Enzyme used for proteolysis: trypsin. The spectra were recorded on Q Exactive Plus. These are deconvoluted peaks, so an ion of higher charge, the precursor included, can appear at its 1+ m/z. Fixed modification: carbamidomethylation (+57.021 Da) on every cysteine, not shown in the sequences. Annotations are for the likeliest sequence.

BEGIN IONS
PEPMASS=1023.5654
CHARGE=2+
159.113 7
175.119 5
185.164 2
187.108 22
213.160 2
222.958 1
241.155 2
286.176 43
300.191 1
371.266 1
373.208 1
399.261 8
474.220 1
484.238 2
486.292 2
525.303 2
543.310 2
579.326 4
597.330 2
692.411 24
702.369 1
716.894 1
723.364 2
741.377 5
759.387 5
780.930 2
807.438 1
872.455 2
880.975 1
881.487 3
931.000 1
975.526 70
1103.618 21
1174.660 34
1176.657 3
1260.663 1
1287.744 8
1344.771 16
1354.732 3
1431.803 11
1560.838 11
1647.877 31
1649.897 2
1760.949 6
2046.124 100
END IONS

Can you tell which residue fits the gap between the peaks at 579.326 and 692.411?
The residue matching the gap of 113.085 is leucine or isoleucine (L/I), residue mass 113.084.

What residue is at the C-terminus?
It is arginine (R).

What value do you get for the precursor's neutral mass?
2045.116 Da. Working: subtract the proton mass 1.00728 from the m/z, then multiply by 2.

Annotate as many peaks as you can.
[(159.113, "a2"), (175.119, "y1"), (185.164, "internal-VI-CO"), (187.108, "b2"), (213.160, "internal-VI"), (286.176, "b3"), (300.191, "internal-VIS"), (371.266, "a4"), (399.261, "b4"), (486.292, "b5"), (543.310, "y9-H2O²⁺"), (579.326, "y4"), (597.330, "b6-H2O"), (692.411, "y5"), (702.369, "b7"), (741.377, "b8-H2O"), (759.387, "b8"), (780.930, "y14²⁺"), (807.438, "y6"), (880.975, "y16²⁺"), (975.526, "y8"), (1103.618, "y9"), (1174.660, "y10"), (1287.744, "y11"), (1344.771, "y12"), (1354.732, "b14"), (1431.803, "y13"), (1560.838, "y14"), (1647.877, "y15"), (1760.949, "y16"), (2046.124, "precursor")]

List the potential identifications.
SVVISESGIAKPADIQYLR (0.99)

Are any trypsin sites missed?
There are none.

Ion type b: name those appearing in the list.
b2, b3, b4, b5, b7, b8 and b14.

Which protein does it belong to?
indole-3-glycerol-phosphate synthase (trpC, A0A060HNG1), residues 219 to 237.

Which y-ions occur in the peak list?
y1, y4, y5, y6, y8, y9, y10, y11, y12, y13, y14, y15 and y16.